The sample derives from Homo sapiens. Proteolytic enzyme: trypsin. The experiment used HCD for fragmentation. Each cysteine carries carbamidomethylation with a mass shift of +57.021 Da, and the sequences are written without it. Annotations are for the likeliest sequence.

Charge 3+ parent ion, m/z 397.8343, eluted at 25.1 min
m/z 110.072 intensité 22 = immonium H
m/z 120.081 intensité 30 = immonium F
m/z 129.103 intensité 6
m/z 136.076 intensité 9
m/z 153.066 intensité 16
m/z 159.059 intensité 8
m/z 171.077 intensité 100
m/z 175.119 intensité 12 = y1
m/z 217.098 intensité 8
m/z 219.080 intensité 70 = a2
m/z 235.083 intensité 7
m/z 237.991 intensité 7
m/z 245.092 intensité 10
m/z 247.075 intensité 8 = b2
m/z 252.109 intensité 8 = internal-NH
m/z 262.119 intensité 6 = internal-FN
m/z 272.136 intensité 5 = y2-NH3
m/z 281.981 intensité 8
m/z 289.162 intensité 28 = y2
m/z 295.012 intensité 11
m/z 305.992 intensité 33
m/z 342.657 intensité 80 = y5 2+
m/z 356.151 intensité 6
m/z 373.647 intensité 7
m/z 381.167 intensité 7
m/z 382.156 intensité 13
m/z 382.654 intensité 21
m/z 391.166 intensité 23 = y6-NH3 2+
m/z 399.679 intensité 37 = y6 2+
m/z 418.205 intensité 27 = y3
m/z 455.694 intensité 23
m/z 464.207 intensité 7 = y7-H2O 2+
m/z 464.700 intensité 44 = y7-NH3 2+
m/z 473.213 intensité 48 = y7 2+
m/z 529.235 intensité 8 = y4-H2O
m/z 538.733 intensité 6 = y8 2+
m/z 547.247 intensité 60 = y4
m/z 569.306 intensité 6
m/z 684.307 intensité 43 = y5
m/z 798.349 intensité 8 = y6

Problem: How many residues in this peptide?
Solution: 9 residues.

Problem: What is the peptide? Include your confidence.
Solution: DMFNHEENR, very high

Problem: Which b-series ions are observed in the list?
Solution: b2.

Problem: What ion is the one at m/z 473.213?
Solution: The signal at m/z 473.213 is annotated y7 2+: the last 7 residues (FNHEENR), charge 2+.

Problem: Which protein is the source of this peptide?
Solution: Sprouty-related, EVH1 domain-containing protein 2 (SPRED2, Q7Z698), residues 314 to 322.

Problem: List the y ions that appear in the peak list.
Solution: y1, y2, y3, y4, y5, y6, y7 and y8.